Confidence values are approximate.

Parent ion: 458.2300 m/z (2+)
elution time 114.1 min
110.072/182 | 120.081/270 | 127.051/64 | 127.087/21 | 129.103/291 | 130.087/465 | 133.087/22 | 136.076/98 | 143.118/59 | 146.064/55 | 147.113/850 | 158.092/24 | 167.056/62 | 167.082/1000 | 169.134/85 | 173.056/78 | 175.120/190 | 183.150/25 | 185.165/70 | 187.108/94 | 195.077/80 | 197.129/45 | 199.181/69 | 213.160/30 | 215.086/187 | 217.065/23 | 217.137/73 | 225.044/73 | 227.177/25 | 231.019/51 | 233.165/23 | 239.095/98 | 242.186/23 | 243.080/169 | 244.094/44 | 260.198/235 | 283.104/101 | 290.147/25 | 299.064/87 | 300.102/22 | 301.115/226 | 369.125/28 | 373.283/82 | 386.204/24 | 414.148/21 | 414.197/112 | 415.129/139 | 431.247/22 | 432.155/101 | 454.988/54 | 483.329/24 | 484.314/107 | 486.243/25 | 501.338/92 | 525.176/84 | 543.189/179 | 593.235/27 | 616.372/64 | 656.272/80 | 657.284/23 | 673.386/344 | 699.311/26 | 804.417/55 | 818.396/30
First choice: [-17.0265]-QMGDQLIK
P(correct): 90%
Monoisotopic mass: 914.4532 Da
Mass error: -8.4 ppm
Share of listed intensity explained: 55%
Order taken from the database: Q1-M2
Annotation: 147.11 -> y1 | 130.09 -> y1-NH3 | 673.39 -> y6 | 129.10 -> y1-H2O | 260.20 -> y2 | 301.12 -> int. GDQ | 215.09 -> a2 | 543.19 -> b5 | 243.08 -> b2 | 415.13 -> b4 | 414.20 -> int. GDQL | 484.31 -> y4-NH3 | 432.16 -> int. MGDQ | 501.34 -> y4 | 525.18 -> b5-H2O | 373.28 -> y3 | 656.27 -> b6 | 173.06 -> int. GD | 199.18 -> int. LI-CO | 616.37 -> y5 | 244.09 -> int. DQ | 227.18 -> int. LI | 483.33 -> y4-H2O | 242.19 -> y2-H2O | 300.10 -> b3

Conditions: Organism of origin: Homo sapiens. Experimental condition: strain: HEK293T; material: cells; method: Q Exactive, data-dependent MS/MS. The protease used was trypsin. Acquired with HCD fragmentation.